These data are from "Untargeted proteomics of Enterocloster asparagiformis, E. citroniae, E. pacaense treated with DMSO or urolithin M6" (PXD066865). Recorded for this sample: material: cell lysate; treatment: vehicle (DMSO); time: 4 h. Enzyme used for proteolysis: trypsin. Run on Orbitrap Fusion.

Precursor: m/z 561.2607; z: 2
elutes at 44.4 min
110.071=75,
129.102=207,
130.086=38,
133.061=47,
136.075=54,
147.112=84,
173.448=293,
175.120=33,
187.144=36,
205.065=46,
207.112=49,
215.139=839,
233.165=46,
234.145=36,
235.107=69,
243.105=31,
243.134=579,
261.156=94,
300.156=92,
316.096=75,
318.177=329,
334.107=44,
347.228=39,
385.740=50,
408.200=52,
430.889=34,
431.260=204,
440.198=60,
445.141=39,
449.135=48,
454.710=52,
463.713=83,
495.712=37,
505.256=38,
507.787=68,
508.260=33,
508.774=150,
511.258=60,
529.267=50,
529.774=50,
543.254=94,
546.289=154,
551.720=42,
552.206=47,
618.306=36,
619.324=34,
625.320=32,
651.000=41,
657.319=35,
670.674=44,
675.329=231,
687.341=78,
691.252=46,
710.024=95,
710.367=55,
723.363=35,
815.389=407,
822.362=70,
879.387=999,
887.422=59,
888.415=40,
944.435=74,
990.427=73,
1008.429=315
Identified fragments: [(879.387, "y(9)"), (215.139, "a(2)"), (243.134, "b(2)"), (815.389, "y(9)-CH4SO"), (318.177, "y(4)"), (1008.429, "y(10)"), (675.329, "y(7)"), (129.102, "y(1)-H2O"), (431.260, "y(5)"), (546.289, "y(6)"), (261.156, "y(3)"), (300.156, "b(3)"), (147.112, "y(1)"), (316.096, "int EGM[Oxidation]-H2O"), (944.435, "y(10)-CH4SO"), (990.427, "y(10)-H2O"), (822.362, "y(8)"), (440.198, "y(9)^2"), (408.200, "y(9)-CH4SO^2"), (529.267, "y(6)-NH3"), (449.135, "int GM[Oxidation]ED"), (691.252, "b(6)"), (205.065, "int GM[Oxidation]"), (334.107, "int EGM[Oxidation]"), (130.086, "y(1)-NH3"), (495.712, "y(10)-H2O^2"), (657.319, "y(7)-H2O")]
Putative peptide: IEGM[Oxidation]EDIGGGK
Match confidence: very high, 99%
Next best: none
Intensity explained: 71%
Cleavages seen: 9 of 10
Measured neutral mass: 1120.507 Da